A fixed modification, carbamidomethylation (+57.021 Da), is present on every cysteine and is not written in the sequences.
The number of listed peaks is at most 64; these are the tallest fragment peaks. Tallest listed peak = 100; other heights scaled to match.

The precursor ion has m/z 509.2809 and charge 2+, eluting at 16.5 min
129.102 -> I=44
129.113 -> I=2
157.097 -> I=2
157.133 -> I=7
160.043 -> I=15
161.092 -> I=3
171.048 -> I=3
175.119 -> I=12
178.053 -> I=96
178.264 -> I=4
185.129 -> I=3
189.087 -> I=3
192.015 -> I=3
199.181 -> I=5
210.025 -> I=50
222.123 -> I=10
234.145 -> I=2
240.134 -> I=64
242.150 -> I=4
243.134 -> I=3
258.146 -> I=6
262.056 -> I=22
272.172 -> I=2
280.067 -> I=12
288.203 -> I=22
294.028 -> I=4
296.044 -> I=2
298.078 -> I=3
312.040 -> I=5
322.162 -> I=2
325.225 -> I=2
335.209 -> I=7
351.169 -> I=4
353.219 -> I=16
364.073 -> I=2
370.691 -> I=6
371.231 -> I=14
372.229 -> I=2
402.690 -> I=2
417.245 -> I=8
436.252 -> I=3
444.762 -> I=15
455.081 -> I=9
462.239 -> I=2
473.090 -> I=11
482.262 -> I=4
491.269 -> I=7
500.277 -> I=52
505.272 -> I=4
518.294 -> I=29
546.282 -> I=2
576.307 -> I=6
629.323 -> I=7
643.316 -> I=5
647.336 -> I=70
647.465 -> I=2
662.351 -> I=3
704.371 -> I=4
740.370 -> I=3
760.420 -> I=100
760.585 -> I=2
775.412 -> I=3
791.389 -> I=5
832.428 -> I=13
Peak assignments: y1 +R = 175.119 | y2 +L = 288.203 | y3 +E = 417.245 | y4 +T = 518.294 | y5 +E = 647.336 | y6 +I = 760.420 | y7^2+ +K = 444.762 | b2 +EK = 258.146 | b3 +I = 371.231 | b4 +E = 500.277 | y5-18 = 629.323 | y7-17^2+ = 436.252 | b2-18 = 240.134 | b3-18 = 353.219 | b4-18 = 482.262 | internal IE = 243.134 | imm R = 129.113
Top hit: EKIETELR
Est. probability: 0.90
Elemental formula: C43H76N12O16 | Calculated mass: 1016.5502 Da | Mass error: -2.9 ppm | Bond coverage: 7 of 7 | Precursor neutral mass: 1016.547 Da | Order not shown by the fragments: none

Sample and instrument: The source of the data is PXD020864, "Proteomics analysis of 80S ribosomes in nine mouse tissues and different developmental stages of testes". Sample organism: Mus musculus. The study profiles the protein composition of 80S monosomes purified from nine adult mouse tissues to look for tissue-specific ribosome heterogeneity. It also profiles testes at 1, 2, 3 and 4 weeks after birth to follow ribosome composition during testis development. Recorded for this sample: material: brain; time: adult; extract: 80S ribosome (monosome) proteins. Cleavage enzyme: trypsin. The mass spectrometer used was Orbitrap Fusion Lumos, with HCD as the fragmentation method.